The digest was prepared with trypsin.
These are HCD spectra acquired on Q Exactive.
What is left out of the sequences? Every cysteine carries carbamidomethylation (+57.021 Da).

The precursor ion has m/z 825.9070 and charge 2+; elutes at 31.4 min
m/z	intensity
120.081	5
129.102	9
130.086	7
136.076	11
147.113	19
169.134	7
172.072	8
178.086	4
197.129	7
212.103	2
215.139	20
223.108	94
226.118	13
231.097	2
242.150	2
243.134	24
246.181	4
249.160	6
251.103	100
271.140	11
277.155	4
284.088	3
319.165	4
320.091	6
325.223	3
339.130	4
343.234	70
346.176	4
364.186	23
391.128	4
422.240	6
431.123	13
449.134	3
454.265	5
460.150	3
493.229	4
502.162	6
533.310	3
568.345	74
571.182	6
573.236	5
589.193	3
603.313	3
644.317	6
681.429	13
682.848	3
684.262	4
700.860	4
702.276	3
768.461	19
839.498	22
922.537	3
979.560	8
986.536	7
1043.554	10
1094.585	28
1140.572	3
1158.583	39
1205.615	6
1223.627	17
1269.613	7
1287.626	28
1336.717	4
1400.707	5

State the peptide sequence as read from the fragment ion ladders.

The neutral mass of the precursor (m/z 825.9070, 2+) is 1649.799 Da.

y series (read from the C-terminus; start 19.018, water plus a proton):
y1 147.113: +128.095 = K
y2 246.181: +99.068 = V
y3 343.234: +97.053 = P
y5 568.345: +225.111 = a gap consistent with P + Q
y6 681.429: +113.084 = L/I
y7 768.461: +87.032 = S
y8 839.498: +71.037 = A
y9 986.536: +147.038 = M(+15.99)
y10 1043.554: +57.018 = G
y11 1158.583: +115.029 = maybe D
y12 1287.626: +129.043 = E
y13 1400.707: +113.081 = L/I
Subtract the last y ion from the whole peptide (MH+): 250.10 = a gap consistent with S + Y

The b ions, taken from the N-terminus, build up from a proton (1.007):
b2 251.103: +250.096 = a gap consistent with S + Y
b3 364.186: +113.083 = L/I
b4 493.229: +129.043 = E

The steps fix {250.096}LE{115.029}GM(+15.99)ASL{225.111}PVK, where a mass stands for residues that they leave open. Any L could be I.

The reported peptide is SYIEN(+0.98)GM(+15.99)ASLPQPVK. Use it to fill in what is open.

Gap 250.096 -> SY (250.095)
Gap 115.029 -> N(+0.98) (115.027)
Gap 225.111 -> PQ (225.111)
Its calculated mass is 1649.797 Da, and the precursor gives 1649.799.

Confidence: 99%
Assignments: b2 = 251.103; a2 = 223.108; y5 = 568.345; y3 = 343.234; y11 = 1158.583; y11-CH4SO = 1094.585; y12 = 1287.626; internal IE = 243.134; b3 = 364.186; y8 = 839.498; internal IE-CO = 215.139; y7 = 768.461; y1 = 147.113; y12-CH4SO = 1223.627; y6 = 681.429; internal PQ = 226.118; immonium Y = 136.076; y10 = 1043.554; y1-H2O = 129.102; y10-CH4SO = 979.560; internal PV = 197.129; y12-H2O = 1269.613; internal PV-CO = 169.134; y9 = 986.536; y1-NH3 = 130.086; internal PQPV = 422.240; internal YI-CO = 249.160; y12++ = 644.317; internal N(+0.98)GM(+15.99) = 320.091; y13 = 1400.707; y4-NH3 = 454.265; b4 = 493.229; y13-CH4SO = 1336.717; y2 = 246.181; y13++ = 700.860; b3-H2O = 346.176; internal N(+0.98)GM(+15.99)A = 391.128; internal YI = 277.155; y9-CH4SO = 922.537; y3-H2O = 325.223; internal EN(+0.98)GM(+15.99) = 449.134; y11-H2O = 1140.572